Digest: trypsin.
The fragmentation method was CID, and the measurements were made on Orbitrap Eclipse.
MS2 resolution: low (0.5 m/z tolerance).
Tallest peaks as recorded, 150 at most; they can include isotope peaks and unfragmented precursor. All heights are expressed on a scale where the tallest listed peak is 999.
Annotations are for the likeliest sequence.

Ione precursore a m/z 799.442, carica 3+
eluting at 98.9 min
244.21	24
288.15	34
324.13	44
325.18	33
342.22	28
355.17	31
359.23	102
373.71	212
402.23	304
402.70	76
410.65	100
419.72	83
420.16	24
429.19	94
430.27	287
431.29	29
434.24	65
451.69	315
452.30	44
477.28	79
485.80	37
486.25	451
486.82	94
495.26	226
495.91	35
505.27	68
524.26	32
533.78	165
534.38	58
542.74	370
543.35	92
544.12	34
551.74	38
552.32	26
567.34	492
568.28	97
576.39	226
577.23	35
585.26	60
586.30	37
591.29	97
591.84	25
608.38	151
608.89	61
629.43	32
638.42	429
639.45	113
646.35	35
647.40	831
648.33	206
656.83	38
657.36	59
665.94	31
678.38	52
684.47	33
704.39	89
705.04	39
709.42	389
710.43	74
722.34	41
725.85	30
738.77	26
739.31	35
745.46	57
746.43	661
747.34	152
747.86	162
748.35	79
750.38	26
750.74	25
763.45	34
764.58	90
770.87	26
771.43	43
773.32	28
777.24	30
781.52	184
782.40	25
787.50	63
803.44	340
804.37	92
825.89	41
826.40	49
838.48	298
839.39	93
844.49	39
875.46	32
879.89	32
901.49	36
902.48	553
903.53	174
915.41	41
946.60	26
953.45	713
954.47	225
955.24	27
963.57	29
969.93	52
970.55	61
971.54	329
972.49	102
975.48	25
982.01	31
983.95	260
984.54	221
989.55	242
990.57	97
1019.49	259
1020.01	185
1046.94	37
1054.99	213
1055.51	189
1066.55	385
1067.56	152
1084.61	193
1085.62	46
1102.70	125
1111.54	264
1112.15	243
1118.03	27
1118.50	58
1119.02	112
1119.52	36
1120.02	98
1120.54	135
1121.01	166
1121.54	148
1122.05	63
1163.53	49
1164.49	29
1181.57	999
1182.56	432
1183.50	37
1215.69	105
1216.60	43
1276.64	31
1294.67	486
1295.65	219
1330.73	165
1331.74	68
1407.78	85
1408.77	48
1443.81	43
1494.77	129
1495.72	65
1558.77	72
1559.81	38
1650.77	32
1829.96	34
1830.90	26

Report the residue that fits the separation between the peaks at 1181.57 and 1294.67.
The distance between the peaks is 113.10, which fits the residue mass of leucine or isoleucine (L/I), 113.08.

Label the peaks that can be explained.
y2 288.15, y3 359.23, y4 430.27, y5 567.34, y6 638.42, y7 709.42, y7++ 355.17, y8 838.48, y8++ 419.72, y9 953.45, y10 1066.55, y10++ 533.78, y11 1181.57, y11++ 591.29, y12 1294.67, y13 1407.78, y13++ 704.39, y14 1494.77, y14++ 747.86, y16++ 825.89, y17++ 875.46, y19++ 946.60, y20++ 982.01, b1 434.24, b2 505.27, b3 576.39, b4 647.40, b5 746.43, b5++ 373.71, b6 803.44, b6++ 402.23, b7 902.48, b8 989.55, b8++ 495.26, b10 1215.69, b10++ 608.38, b11 1330.73, b11++ 665.94, b12 1443.81, b13 1558.77, b14++ 844.49, b16 1829.96, b17++ 983.95, b18++ 1019.49, b19++ 1054.99, b20++ 1111.54, y3-NH3 342.22, y11-H2O 1163.53, y12-H2O 1276.64, b4-H2O 629.43, b8-H2O 971.54, b9-H2O 1084.61, b9 or b20-H2O++ 1102.70, y4 iso1 431.29, y5 iso1 568.28, b3 iso1 577.23, y6 iso1 639.45, b4 iso1 648.33, y7 iso1 710.43, b5 iso1 747.34, b6 iso1 804.37, y8 iso1 839.39, b7 iso1 903.53, y9 iso1 954.47, b8-H2O iso1 972.49, b8 iso1 990.57, y10 iso1 1067.56, b9-H2O iso1 1085.62, y11-H2O iso1 1164.49, y11 iso1 1182.56, b10 iso1 1216.60, y12 iso1 1295.65, b11 iso1 1331.74, y13 iso1 1408.77, y14 iso1 1495.72, b13 iso1 1559.81, b16 iso1 1830.90

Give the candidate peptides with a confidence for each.
[TMTpro]-EAAAVGVSLLDLDEAAHAALR
Probability correct: 0.99
Also possible: -

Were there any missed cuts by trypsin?
Missed sites: 0.

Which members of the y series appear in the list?
y2, y3, y4, y5, y6, y7, y8, y9, y10, y11, y12, y13, y14, y16, y17, y19 and y20.

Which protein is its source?
Methionine aminopeptidase (map, A0A291QJN1), residues 29 to 49.

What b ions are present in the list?
b1, b2, b3, b4, b5, b6, b7, b8, b10, b11, b12, b13, b14, b16, b17, b18, b19 and b20.